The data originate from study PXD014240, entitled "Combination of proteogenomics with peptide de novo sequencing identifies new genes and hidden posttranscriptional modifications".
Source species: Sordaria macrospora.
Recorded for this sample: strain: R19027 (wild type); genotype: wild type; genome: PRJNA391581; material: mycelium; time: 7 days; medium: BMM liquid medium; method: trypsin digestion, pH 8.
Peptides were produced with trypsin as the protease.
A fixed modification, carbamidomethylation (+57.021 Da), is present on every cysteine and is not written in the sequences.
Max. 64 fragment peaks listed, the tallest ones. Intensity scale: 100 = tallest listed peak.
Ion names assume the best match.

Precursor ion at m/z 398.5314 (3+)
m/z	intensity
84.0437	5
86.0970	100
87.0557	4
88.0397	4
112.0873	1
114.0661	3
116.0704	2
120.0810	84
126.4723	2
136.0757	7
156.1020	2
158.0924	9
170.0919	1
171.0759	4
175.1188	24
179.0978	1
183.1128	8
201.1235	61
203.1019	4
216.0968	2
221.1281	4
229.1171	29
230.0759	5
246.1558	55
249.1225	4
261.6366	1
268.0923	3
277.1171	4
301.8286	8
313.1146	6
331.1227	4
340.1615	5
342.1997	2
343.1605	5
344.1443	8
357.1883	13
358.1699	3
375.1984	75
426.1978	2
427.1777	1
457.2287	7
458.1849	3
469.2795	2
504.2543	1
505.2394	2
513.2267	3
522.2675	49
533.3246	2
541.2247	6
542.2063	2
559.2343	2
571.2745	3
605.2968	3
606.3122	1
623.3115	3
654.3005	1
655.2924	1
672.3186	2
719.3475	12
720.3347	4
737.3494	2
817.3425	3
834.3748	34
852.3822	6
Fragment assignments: [(175.1188, "y1"), (246.1558, "y2"), (375.1984, "y3"), (522.2675, "y4"), (261.6366, "y4^2"), (623.3115, "y5"), (737.3494, "y6"), (852.3822, "y7"), (229.1171, "b2"), (342.1997, "b3"), (457.2287, "b4"), (571.2745, "b5"), (672.3186, "b6"), (158.0924, "y1-NH3"), (357.1883, "y3-H2O"), (358.1699, "y3-NH3"), (179.0978, "y3-H2O^2"), (504.2543, "y4-H2O"), (505.2394, "y4-NH3"), (605.2968, "y5-H2O"), (719.3475, "y6-H2O"), (720.3347, "y6-NH3"), (834.3748, "y7-H2O"), (655.2924, "b6-NH3"), (201.1235, "a2"), (216.0968, "internal-NT"), (221.1281, "internal-TF-CO"), (230.0759, "internal-DN"), (249.1225, "internal-TF"), (277.1171, "internal-FE"), (313.1146, "internal-DNT-H2O"), (331.1227, "internal-DNT"), (343.1605, "internal-IDN"), (344.1443, "internal-DID"), (458.1849, "internal-DIDN"), (84.0437, "imm. E-H2O"), (86.0970, "imm. L/I"), (87.0557, "imm. N"), (88.0397, "imm. D"), (112.0873, "imm. R-NH3"), (120.0810, "imm. F")]
Potential peptides: {"IDIDNTFEAR": "high"}
Formula: C51H80N14O19
Error: -0.0 ppm
Share of listed intensity explained: 90%
Bonds covered: 8 of 9
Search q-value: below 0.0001
Taxon: Sordaria macrospora
Precursor neutral mass: 1192.572 Da